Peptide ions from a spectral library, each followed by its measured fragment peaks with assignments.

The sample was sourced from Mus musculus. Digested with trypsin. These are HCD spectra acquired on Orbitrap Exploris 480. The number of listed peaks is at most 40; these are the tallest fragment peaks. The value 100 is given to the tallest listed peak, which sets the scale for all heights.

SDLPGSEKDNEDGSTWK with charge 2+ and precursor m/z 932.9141
[147.113, 8.1] <y1>
[159.092, 7.9] <imm(W)>
[201.087, 11.8]
[218.150, 7.2]
[226.082, 11.9]
[244.093, 16.2]
[252.098, 7.6]
[269.125, 7.6]
[297.120, 20.9]
[315.130, 15.8]
[333.192, 9.3] <y2>
[409.137, 8.1]
[426.163, 22.8]
[444.173, 15.3]
[478.233, 7.9]
[570.324, 7.7]
[578.294, 12.0] <y5>
[607.273, 9.1]
[736.320, 6.6]
[761.850, 8.1]
[766.334, 11.8] <y14-H2O++>
[775.342, 100.0] <y14++>
[807.356, 7.3]
[831.886, 35.7] <y15++>
[922.388, 8.0]
[923.911, 10.6] <parent-H2O++>
[924.414, 14.4] <parent-H2O++ 13C>
[936.404, 6.1] <y8>
[1037.404, 15.7]
[1051.434, 8.3] <y9>
[1152.438, 6.8]
[1179.532, 6.7] <y10>
[1209.459, 40.9]
[1306.480, 6.6]
[1324.486, 88.8]
[1423.553, 46.1]
[1452.643, 9.4]
[1549.668, 20.8] <y14>
[1552.593, 16.1]
[1623.616, 7.6]
Match probability: 99%

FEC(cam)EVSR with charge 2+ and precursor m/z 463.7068
[110.071, 33.8]
[120.081, 94.2] <imm(F)>
[129.066, 5.2]
[129.102, 27.4]
[130.087, 4.8]
[133.043, 8.3] <imm(C(cam))>
[136.076, 28.5]
[145.062, 4.7]
[147.113, 10.8]
[173.129, 49.4]
[175.119, 13.1] <y1>
[186.091, 5.5]
[201.123, 12.2]
[209.104, 4.7]
[240.135, 5.7]
[249.124, 53.1] <a2>
[262.152, 11.3] <y2>
[277.119, 19.1] <b2>
[290.081, 4.8] <internal EC(cam)>
[325.651, 6.8] <y5++>
[335.173, 5.0]
[342.184, 8.0]
[361.219, 15.6] <y3>
[364.177, 6.9]
[436.224, 13.0]
[490.264, 20.1] <y4>
[546.301, 15.0]
[547.261, 4.6]
[564.282, 11.2]
[650.293, 100.0] <y5>
[663.348, 17.4]
[669.336, 18.5]
[683.358, 12.0]
[686.298, 4.6]
[696.354, 6.1]
[727.345, 30.4]
[761.328, 9.8] <y6-H2O>
[779.334, 35.9] <y6>
[783.389, 8.5]
[796.444, 5.2]
Match probability: 99%

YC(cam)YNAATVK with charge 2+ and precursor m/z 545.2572
[110.071, 13.5]
[129.103, 24.2] <y1-H2O>
[130.086, 9.1] <y1-NH3>
[133.043, 7.3] <imm(C(cam))>
[136.076, 100.0] <imm(Y)>
[147.113, 19.5] <y1>
[155.082, 8.5]
[159.076, 8.6]
[169.133, 7.9]
[173.092, 16.8]
[175.119, 22.3]
[181.097, 47.5]
[197.129, 6.8]
[201.087, 32.1]
[207.113, 6.8]
[223.108, 24.8]
[272.171, 6.4]
[296.106, 12.7] <a2>
[324.102, 20.5] <b2>
[333.192, 9.9]
[347.230, 7.7] <y3>
[463.726, 7.4] <y8++>
[475.236, 18.2]
[488.247, 18.2]
[489.303, 7.4] <y5>
[496.245, 7.1]
[528.237, 14.4]
[535.780, 6.3]
[536.271, 7.4]
[560.316, 12.3]
[603.350, 14.4] <y6>
[630.288, 7.6]
[688.375, 15.7]
[715.367, 11.8]
[766.411, 62.8] <y7>
[775.409, 41.7]
[779.362, 19.1]
[838.434, 13.4]
[888.489, 18.4]
[926.444, 26.3] <y8>
Match probability: 99%